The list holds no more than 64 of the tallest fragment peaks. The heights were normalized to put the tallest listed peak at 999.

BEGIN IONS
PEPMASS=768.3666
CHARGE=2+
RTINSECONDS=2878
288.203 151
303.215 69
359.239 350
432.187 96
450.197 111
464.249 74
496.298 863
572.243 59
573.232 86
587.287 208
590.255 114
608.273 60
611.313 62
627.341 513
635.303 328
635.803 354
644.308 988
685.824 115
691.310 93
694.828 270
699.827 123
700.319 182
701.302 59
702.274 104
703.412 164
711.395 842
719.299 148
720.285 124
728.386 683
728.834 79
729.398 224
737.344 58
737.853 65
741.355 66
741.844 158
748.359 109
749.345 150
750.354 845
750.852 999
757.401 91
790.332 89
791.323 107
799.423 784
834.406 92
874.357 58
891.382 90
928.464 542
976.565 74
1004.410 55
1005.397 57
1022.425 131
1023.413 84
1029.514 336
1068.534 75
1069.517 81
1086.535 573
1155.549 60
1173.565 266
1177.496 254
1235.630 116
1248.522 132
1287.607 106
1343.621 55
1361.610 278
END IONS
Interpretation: FTNSGTEATMHAIR (high)
Elemental formula: C64H102N20O22S | Calculated monoisotopic mass: 1534.7198 Da | Precursor error: -0.8 ppm | Intensity explained: 63% | Backbone bonds with an ion: 13 of 13 | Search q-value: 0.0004 | Observed mass: 1534.719 Da
Peak assignments: 288.203 is y2, 359.239 is y3, 432.187 is b4-H2O, 450.197 is b4, 496.298 is y4, 587.287 is y11^2+, 590.255 is b6-H2O, 627.341 is y5, 635.303 is y12-H2O^2+, 635.803 is y12-H2O^2+ iso1, 644.308 is y12^2+, 685.824 is y13-H2O^2+, 694.828 is y13^2+, 719.299 is b7-H2O, 720.285 is b7-NH3, 728.386 is y6, 790.332 is b8-H2O, 791.323 is b8-NH3, 799.423 is y7, 891.382 is b9-H2O, 928.464 is y8, 1022.425 is b10-H2O, 1023.413 is b10-NH3, 1029.514 is y9, 1069.517 is y10-NH3, 1086.535 is y10, 1155.549 is y11-H2O, 1173.565 is y11, 1177.496 is b11, 1248.522 is b12, 1287.607 is y12, 1361.610 is b13

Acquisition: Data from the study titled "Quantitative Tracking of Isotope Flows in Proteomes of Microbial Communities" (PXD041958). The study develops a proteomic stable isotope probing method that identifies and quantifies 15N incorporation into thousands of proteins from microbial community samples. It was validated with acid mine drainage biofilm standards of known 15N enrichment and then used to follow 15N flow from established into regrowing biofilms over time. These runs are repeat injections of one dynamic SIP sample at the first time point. Experimental condition: organism: acid mine drainage microbial community; material: biofilm; time: time point 0; setting: laboratory bioreactor, 40 °C, aerobic. Peptides were produced with trypsin as the protease. Tandem mass spectra were obtained on LTQ Orbitrap Velos by means of CID fragmentation.